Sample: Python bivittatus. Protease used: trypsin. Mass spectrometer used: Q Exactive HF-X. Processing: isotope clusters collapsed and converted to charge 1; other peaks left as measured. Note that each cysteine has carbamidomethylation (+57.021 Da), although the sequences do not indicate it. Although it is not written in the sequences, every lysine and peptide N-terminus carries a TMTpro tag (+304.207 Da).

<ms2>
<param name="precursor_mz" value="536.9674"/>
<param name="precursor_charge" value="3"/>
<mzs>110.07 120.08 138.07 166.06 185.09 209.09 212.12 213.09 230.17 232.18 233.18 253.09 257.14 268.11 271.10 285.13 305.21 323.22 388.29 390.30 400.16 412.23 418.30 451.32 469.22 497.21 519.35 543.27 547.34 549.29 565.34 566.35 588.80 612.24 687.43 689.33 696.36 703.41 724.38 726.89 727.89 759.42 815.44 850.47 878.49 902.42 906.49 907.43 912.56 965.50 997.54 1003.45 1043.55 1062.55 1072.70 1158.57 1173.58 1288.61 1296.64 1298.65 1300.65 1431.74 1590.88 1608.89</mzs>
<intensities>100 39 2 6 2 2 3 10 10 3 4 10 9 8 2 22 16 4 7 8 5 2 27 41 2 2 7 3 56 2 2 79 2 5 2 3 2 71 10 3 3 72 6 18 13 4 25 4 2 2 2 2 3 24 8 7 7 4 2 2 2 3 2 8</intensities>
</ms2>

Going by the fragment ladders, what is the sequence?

Precursor m/z = 536.9674, charge = 3+, neutral mass = 1607.880 Da.

y series, read from the C-terminus, beginning at water plus a proton (19.018):
y1 451.32: +432.30 = K(+304.21)
y2 566.35: +115.03 = D
y3 703.41: +137.06 = H
y4 850.47: +147.06 = F
y5 965.50: +115.03 = D
y6 1062.55: +97.05 = P
The whole peptide (MH+) lies 546.34 above the last y ion, matching a gap that may be E + L/I, after taking off the terminal +304.21 (this step gives no order)

b-ion ladder, read starting at the N-terminus, from a single proton (1.007):
b1 418.30: +417.29 = L/I with the terminal +304.21
b2 547.34: +129.04 = E
b4 759.42: +212.08 = a gap that may be D + P (this step gives no order)
b5 906.49: +147.07 = F
b6 1043.55: +137.06 = H
b7 1158.57: +115.02 = D
The last b ion falls 432.31 short of MH+ minus water, which corresponds to K(+304.21)

The match is the peptide LEPDFHDK. Its calculated mass is 1607.880 Da. The steps do not tell L from I, so the letters chosen there are not shown by the ladders.

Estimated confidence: high
Identified fragments:
110.07  immonium H
120.08  immonium F
185.09  internal-PD-CO
213.09  internal-PD
253.09  internal-HD
257.14  internal-FH-CO
285.13  internal-FH
305.21  cleaved tag
390.30  a1
400.16  internal-DFH
418.30  b1
451.32  y1
497.21  internal-PDFH
519.35  a2
547.34  b2
566.35  y2
612.24  internal-PDFHD
703.41  y3
759.42  b4
850.47  y4
878.49  a5
906.49  b5
965.50  y5
1043.55  b6
1062.55  y6
1158.57  b7
1173.58  y7-H2O
1608.89  precursor